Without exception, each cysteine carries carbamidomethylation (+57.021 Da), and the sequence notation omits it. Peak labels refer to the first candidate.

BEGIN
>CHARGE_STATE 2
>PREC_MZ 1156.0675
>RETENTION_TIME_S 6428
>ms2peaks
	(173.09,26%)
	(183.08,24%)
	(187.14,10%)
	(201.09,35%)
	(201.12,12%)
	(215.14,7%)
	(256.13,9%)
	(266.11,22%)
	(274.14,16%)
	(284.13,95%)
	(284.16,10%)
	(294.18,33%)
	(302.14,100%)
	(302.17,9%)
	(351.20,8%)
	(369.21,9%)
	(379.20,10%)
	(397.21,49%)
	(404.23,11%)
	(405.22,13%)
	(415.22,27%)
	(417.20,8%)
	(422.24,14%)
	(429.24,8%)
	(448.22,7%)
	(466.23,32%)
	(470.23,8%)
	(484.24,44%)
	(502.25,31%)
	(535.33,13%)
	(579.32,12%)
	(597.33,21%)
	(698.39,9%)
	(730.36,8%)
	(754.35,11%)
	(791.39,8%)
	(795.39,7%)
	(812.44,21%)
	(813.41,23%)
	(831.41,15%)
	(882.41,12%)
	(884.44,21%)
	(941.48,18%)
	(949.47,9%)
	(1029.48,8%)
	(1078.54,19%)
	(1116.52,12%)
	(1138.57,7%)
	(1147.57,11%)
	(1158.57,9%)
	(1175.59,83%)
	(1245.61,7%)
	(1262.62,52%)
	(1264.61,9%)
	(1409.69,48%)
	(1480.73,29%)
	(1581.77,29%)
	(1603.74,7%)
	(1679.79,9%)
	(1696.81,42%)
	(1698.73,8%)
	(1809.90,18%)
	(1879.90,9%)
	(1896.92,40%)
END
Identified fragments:
* 294.18 = y2
* 422.24 = y3
* 535.33 = y4
* 698.39 = y5
* 812.44 = y6
* 941.48 = y7
* 1078.54 = y8
* 1175.59 = y9
* 1262.62 = y10
* 1409.69 = y11
* 1480.73 = y12
* 1581.77 = y13
* 791.39 = y13++
* 1696.81 = y14
* 1809.90 = y15
* 1896.92 = y16
* 201.09 = b2
* 302.14 = b3
* 415.22 = b4
* 502.25 = b5
* 730.36 = b7
* 831.41 = b8
* 404.23 = y3-H2O
* 405.22 = y3-NH3
* 1158.57 = y9-NH3
* 1245.61 = y10-NH3
* 1679.79 = y14-NH3
* 1879.90 = y16-NH3
* 183.08 = b2-H2O
* 284.13 = b3-H2O
* 397.21 = b4-H2O
* 484.24 = b5-H2O
* 597.33 = b6-H2O
* 884.44 = b9-H2O
* 173.09 = a2
* 274.14 = a3
* 1147.57 = p-NH3++
* 187.14 = TI-CO internal
* 201.12 = IS internal
* 215.14 = TI internal
* 284.16 = TIS-H2O internal
* 302.17 = TIS internal
* 417.20 = SLDT internal
* 429.24 = ISLD internal
* 754.35 = PHENYL internal
Candidate: [Acetyl]-SATISLDTAFSPHENYLQFK
Conf.: highly likely, 90%
Modifications: acetylation on the N-terminus | Theoretical neutral mass: 2310.1168 Da | Explained intensity: 84% | Bond coverage: 17 of 19 | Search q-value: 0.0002 | Neutral mass: 2310.120 Da

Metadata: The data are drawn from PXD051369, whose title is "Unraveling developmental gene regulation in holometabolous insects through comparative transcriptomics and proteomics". Organism of origin: Bombyx mori. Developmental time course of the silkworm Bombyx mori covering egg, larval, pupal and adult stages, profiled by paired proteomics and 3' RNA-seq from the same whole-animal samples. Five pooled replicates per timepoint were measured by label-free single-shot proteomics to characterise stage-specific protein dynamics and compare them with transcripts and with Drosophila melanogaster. The sample: material: whole animal; time: pupa, day 3 post-pupation; stage: pupa. The digestion used trypsin. Spectra were acquired by HCD fragmentation; the instrument was Orbitrap Exploris 480.